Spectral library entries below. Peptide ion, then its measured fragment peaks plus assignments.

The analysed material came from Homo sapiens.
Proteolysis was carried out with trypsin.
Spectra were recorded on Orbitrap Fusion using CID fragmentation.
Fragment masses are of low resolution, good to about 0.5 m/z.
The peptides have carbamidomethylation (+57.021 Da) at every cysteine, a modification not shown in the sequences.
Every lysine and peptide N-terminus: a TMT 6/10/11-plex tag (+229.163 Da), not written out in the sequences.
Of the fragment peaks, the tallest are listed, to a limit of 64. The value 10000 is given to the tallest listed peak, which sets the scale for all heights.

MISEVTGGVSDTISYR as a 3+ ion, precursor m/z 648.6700
* 338.23 -> 1887 = y2;
* 366.21 -> 1284;
* 376.32 -> 1852;
* 425.22 -> 4536 = y3;
* 426.28 -> 952 = y3 M+1;
* 445.85 -> 1779;
* 465.39 -> 3164;
* 470.96 -> 887 = y8^2;
* 474.43 -> 1277;
* 489.18 -> 1625;
* 490.54 -> 1470;
* 493.77 -> 927;
* 499.49 -> 794 = y9^2;
* 502.90 -> 6812 = b8^2;
* 518.85 -> 871;
* 520.56 -> 1102;
* 527.89 -> 1107 = y10^2;
* 532.98 -> 916;
* 534.52 -> 2737;
* 538.26 -> 2258 = y4;
* 539.12 -> 905 = y4 M+1;
* 543.72 -> 1542;
* 552.42 -> 10000 = b9^2;
* 569.37 -> 877;
* 577.33 -> 768;
* 578.40 -> 1786 = y11^2;
* 582.62 -> 2296;
* 596.04 -> 6440 = b10^2;
* 599.40 -> 827;
* 613.04 -> 911;
* 618.77 -> 1609;
* 627.01 -> 953;
* 628.24 -> 1520;
* 630.72 -> 2510;
* 632.34 -> 977;
* 633.48 -> 1119;
* 636.93 -> 2969;
* 639.20 -> 1759 = y5;
* 640.00 -> 2883;
* 690.41 -> 1370 = b4;
* 694.88 -> 1135;
* 703.98 -> 4875 = b12^2;
* 751.51 -> 8086 = b13-H2O^2;
* 754.25 -> 3669 = y6;
* 755.24 -> 935 = y6 M+1;
* 760.07 -> 1298;
* 760.77 -> 2032;
* 784.44 -> 1072;
* 789.32 -> 2766 = b5;
* 790.37 -> 829 = b5 M+1;
* 803.95 -> 4658 = b14^2;
* 817.28 -> 1215;
* 818.33 -> 803;
* 823.24 -> 1498 = y7-H2O;
* 841.28 -> 6562 = y7;
* 842.34 -> 1743 = y7 M+1;
* 876.37 -> 1848;
* 890.23 -> 1254 = b6;
* 930.29 -> 3015;
* 931.38 -> 1234;
* 947.70 -> 954;
* 997.17 -> 885;
* 1004.33 -> 3101 = b8;
* 1054.53 -> 1125 = y10
Confidence: confident, 99%